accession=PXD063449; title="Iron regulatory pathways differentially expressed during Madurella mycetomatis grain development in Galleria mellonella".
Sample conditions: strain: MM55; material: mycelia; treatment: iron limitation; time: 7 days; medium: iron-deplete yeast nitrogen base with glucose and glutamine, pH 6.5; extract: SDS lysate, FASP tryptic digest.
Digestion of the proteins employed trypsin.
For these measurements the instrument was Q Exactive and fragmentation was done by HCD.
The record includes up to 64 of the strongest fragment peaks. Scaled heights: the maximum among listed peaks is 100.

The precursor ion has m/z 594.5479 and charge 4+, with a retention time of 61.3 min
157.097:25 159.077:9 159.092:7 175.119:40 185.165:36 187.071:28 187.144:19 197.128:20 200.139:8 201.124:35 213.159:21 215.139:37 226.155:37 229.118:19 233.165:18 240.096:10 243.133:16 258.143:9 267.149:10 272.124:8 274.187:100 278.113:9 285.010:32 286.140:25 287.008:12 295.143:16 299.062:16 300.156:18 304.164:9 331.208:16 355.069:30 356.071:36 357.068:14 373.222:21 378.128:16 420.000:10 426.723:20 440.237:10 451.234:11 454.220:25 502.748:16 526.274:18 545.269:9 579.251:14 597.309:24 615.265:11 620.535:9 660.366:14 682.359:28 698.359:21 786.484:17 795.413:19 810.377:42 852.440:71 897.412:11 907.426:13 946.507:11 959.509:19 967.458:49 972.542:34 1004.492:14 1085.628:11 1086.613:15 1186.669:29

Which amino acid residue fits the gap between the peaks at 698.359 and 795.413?
Gap: 97.054 | Match: proline (P) | Residue mass: 97.053

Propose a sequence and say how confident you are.
VGEIFDDPKFFIDGPTAHDVR
Estimated probability: 99%

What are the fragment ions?
y2	274.187
y8	852.440
y9	967.458
y1	175.119
b2	157.097
b3	286.140
y5	597.309
y6	698.359
internal-PKF	373.222
y8^2	426.723
y7	795.413
internal-GEI	300.156
y4	526.274
internal-FDD	378.128
a3	258.143

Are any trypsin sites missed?
Missed after K9; count 1.

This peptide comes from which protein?
Calpain-B (MMYC01_203243, A0A175W759), residues 168 to 188.

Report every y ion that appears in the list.
y1, y2, y4, y5, y6, y7, y8 and y9.

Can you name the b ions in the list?
b2 and b3.